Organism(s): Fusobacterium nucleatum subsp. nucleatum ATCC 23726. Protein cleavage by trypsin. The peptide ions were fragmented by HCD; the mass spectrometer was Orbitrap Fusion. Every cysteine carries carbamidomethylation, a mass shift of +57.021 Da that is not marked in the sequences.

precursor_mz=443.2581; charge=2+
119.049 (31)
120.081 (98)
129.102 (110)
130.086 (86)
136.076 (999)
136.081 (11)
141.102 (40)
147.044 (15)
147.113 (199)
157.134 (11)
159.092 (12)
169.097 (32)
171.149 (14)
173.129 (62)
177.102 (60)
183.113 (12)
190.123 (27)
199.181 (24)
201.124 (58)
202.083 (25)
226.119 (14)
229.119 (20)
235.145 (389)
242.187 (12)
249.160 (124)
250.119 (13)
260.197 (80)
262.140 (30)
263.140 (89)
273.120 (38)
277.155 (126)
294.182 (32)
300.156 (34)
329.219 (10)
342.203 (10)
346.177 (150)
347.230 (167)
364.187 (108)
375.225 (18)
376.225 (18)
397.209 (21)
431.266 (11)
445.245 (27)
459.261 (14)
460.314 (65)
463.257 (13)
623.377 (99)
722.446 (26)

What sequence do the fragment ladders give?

The uncharged mass of the precursor at m/z 443.2581 (2+) is 884.502 Da.

Beginning at water plus a proton (19.018), read the y ions from the C-terminus:
y1 147.113: +128.095 = K
y2 260.197: +113.084 = L/I
y3 347.230: +87.033 = S
y4 460.314: +113.084 = L/I
y5 623.377: +163.063 = Y
y6 722.446: +99.069 = V
The last y ion falls 163.06 short of MH+, which corresponds to Y

The match is the peptide YVYLSIK. Its calculated mass is 884.501 Da. The steps do not tell L from I, so the letters chosen there are not shown by the ladders.

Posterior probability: 99%
Peak annotations: y1-H2O at 129.102, y1-NH3 at 130.086, imm(Y) at 136.076, y1 at 147.113, internal-LS-CO at 173.129, internal-LS-H2O at 183.113, internal-LS at 201.124, a2 at 235.145, y2-H2O at 242.187, internal-YL-CO at 249.160, y2 at 260.197, b2 at 263.140, internal-YL at 277.155, y3-H2O at 329.219, internal-YLS-H2O at 346.177, y3 at 347.230, internal-YLS at 364.187, internal-VYL at 376.225, y4 at 460.314, internal-VYLS at 463.257, y5 at 623.377, y6 at 722.446